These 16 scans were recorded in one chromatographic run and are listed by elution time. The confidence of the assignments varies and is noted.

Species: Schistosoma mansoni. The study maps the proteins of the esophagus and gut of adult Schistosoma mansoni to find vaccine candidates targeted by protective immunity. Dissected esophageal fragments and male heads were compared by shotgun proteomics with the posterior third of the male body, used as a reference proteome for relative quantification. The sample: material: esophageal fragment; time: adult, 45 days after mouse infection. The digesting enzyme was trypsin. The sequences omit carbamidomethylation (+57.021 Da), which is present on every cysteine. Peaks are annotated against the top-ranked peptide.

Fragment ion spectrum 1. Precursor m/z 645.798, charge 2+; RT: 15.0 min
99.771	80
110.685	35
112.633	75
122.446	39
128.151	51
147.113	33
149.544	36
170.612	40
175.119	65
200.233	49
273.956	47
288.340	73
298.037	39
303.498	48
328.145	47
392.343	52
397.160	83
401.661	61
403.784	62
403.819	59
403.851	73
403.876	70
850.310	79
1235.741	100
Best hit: none found

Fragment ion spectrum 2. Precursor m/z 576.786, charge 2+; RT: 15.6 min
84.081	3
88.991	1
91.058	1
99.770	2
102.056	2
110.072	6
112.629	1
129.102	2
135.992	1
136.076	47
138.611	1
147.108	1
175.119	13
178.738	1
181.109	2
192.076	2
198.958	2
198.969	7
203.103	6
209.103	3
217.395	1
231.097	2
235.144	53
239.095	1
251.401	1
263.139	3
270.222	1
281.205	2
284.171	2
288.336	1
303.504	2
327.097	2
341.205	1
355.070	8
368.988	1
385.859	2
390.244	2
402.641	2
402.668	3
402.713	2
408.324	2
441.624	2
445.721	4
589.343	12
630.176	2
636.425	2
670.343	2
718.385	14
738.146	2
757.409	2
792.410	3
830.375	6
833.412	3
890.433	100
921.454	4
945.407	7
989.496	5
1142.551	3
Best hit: no confident match

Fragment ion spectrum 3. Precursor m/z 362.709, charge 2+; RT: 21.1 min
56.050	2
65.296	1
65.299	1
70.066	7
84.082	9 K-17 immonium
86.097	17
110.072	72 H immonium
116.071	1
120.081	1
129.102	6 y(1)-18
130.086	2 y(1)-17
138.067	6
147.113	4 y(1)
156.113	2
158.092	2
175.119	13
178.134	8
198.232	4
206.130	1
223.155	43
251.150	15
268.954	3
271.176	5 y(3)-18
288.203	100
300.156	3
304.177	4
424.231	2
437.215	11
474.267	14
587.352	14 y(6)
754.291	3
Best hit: HVQAAAK
Estimated probability: 30%

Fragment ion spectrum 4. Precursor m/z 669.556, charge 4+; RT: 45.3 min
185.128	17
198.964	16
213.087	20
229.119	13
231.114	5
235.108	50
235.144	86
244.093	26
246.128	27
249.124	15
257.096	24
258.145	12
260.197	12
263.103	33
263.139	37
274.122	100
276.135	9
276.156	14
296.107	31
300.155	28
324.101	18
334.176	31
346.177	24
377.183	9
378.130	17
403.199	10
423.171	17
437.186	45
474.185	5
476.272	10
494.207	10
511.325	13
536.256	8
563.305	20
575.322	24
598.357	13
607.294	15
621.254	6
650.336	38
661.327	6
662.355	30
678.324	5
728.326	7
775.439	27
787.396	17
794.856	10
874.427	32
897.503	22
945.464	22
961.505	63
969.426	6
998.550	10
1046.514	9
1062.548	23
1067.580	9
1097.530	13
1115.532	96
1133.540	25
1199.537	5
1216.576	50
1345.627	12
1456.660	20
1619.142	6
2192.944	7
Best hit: no peptide assigned
Seems to contain ions of: GAFTGEISPAM[+15.9949]IK/2 at m/z 669.34, with y(2) 260.197, b(3) 276.135, b(4) 377.183, y(5) 575.322, y(6) 662.355, y(7) 775.439, y(9) 961.505, y(10) 1062.548

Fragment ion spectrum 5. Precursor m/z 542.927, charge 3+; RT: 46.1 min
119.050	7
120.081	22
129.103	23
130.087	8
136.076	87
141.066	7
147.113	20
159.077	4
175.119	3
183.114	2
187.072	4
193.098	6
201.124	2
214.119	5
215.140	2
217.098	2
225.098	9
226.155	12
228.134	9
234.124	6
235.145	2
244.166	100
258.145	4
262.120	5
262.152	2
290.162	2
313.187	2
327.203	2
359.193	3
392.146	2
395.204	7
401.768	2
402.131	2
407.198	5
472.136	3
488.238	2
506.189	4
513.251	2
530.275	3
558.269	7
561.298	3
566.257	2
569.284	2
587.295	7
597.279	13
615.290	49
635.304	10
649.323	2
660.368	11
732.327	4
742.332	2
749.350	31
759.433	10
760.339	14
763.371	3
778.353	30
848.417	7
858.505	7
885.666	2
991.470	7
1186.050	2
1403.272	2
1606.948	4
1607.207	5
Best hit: unassigned

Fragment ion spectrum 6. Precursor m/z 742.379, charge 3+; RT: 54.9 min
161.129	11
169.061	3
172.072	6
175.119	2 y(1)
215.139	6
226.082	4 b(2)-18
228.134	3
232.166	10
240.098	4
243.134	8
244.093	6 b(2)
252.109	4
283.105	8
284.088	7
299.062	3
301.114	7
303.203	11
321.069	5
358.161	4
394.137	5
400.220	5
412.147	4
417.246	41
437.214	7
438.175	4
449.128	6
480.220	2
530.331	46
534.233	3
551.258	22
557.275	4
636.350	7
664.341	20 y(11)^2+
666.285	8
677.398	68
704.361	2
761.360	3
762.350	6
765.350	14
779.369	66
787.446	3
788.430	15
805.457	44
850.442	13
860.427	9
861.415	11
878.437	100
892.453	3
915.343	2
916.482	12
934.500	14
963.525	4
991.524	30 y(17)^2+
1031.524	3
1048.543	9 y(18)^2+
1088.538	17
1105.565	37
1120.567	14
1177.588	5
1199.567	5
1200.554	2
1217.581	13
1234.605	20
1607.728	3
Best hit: ENLVNLQSEVNSELRSHTR
Estimated probability: 35%

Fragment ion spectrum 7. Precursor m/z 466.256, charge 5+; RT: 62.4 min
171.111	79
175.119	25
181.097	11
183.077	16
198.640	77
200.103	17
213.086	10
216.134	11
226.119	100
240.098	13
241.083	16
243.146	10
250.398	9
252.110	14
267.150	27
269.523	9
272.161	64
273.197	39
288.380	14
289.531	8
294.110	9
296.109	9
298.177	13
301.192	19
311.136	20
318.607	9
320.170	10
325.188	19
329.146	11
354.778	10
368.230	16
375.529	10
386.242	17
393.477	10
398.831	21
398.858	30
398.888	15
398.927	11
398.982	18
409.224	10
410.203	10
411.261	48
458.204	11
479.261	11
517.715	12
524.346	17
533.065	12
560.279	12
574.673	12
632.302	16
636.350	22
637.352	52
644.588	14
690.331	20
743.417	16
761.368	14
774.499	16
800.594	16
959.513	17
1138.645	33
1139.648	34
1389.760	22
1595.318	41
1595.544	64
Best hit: no peptide assigned
Seems to contain ions of: SPLIILADADIEK/3 at m/z 466.60, with b(3) 298.177, b(4) 411.261, b(5) 524.346, y(6) 690.331, y(7) 761.368

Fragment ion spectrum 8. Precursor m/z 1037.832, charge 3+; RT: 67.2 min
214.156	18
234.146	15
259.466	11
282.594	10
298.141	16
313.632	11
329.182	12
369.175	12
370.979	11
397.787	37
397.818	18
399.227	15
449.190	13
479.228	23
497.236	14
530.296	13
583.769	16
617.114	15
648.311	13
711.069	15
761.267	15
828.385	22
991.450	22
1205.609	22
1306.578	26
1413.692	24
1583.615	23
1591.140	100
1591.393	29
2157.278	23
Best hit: none found

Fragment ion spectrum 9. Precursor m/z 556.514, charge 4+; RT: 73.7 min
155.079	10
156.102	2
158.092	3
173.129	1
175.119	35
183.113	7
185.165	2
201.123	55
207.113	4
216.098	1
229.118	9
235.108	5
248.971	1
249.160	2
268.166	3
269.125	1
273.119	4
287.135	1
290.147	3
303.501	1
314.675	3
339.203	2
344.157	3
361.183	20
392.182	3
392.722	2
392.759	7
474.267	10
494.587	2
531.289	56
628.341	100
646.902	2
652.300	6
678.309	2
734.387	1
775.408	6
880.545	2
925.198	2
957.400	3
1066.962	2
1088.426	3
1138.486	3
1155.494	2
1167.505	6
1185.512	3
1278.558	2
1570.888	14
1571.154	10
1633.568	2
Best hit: no peptide assigned

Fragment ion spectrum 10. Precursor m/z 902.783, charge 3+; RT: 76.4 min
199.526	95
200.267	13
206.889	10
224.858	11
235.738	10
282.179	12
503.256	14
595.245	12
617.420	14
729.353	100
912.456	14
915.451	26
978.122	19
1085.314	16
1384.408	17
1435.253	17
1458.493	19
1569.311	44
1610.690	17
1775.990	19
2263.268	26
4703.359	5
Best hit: no reliable match

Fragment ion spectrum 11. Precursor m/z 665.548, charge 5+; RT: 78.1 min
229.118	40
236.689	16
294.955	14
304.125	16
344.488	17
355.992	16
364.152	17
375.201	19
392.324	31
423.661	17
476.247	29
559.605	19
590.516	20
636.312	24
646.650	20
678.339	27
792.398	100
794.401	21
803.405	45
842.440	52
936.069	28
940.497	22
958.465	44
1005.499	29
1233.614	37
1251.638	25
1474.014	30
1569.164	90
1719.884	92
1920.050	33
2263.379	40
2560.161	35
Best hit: not identified

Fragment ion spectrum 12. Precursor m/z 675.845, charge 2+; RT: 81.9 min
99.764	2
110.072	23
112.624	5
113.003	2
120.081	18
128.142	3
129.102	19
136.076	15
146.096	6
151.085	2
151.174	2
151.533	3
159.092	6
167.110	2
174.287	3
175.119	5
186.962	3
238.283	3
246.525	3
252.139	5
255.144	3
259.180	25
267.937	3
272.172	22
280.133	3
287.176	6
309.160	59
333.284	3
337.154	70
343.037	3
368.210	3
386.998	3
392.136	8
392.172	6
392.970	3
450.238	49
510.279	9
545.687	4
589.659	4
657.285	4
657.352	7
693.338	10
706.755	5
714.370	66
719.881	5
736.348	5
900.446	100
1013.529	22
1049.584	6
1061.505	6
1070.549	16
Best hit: unidentified

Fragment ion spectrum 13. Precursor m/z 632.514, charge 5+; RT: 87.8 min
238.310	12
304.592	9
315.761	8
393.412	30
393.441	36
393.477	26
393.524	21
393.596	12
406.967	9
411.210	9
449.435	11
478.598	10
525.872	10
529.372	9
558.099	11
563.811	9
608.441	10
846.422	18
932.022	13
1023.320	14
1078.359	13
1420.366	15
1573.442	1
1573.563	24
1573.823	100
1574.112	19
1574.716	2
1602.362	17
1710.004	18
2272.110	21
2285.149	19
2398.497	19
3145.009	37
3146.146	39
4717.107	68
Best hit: unassigned

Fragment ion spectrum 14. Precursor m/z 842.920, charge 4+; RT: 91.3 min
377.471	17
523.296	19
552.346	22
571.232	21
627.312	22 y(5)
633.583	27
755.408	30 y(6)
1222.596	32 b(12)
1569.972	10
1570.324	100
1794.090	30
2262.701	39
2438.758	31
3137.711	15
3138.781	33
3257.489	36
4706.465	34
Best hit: SGNLALSHLDDVIDSVVSEAIEYADKPPEER
Estimated probability: 60%

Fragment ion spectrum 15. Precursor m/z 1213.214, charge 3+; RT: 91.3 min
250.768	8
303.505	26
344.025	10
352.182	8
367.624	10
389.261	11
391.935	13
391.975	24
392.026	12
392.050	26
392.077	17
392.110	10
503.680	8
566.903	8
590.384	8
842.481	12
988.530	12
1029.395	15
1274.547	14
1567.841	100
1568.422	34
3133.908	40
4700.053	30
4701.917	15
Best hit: unidentified

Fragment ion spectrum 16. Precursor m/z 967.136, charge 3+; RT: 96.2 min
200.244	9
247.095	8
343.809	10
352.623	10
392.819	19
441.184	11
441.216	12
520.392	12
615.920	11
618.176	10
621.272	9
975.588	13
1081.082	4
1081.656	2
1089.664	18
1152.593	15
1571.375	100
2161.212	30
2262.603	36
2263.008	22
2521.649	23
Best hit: unknown